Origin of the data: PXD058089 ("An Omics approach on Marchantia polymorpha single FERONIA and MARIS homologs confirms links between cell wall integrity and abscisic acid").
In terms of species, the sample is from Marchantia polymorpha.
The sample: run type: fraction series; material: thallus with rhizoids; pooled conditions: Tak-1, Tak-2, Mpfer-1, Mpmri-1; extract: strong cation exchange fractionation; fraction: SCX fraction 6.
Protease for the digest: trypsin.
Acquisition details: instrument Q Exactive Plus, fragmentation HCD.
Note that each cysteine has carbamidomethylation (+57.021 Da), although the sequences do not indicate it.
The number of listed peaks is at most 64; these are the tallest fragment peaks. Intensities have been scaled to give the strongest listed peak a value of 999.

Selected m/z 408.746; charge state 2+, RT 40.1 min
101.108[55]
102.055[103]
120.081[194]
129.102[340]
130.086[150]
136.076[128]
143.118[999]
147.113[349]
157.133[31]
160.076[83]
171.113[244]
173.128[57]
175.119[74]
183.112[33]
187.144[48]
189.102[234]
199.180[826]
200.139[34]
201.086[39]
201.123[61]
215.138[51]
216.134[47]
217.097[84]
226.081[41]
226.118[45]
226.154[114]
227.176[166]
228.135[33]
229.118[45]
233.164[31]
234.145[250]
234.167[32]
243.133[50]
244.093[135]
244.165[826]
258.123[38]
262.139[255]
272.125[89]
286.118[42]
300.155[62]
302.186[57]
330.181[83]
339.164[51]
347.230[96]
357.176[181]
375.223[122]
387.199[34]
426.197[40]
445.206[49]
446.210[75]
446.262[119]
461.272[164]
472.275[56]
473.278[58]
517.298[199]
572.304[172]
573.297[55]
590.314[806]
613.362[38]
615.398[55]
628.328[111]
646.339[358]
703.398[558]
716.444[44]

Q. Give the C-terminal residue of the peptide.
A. Lysine (K).

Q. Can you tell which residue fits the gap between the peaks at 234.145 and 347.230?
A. Measured gap 113.085 versus residue mass 113.084: a match to leucine or isoleucine (L/I).

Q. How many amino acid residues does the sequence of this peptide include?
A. Peptide length = 7 residues.

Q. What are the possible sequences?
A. LLENLSK, probability 99%

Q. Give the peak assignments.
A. 147.113 y1 | 234.145 y2 | 347.230 y3 | 461.272 y4 | 590.314 y5 | 703.398 y6 | 227.176 b2 | 129.102 y1-H2O | 130.086 y1-NH3 | 216.134 y2-H2O | 572.304 y5-H2O | 199.180 a2 | 339.164 internal LEN-H2O | 357.176 internal LEN | 101.108 immonium K | 102.055 immonium E
Apparently also in the isolation window: GLEAALDK, 2+, precursor 408.73. Ions: 171.113 b2 | 262.139 y2 | 300.155 b3 | 375.223 y3 | 446.262 y4 | 517.298 y5 | 646.339 y6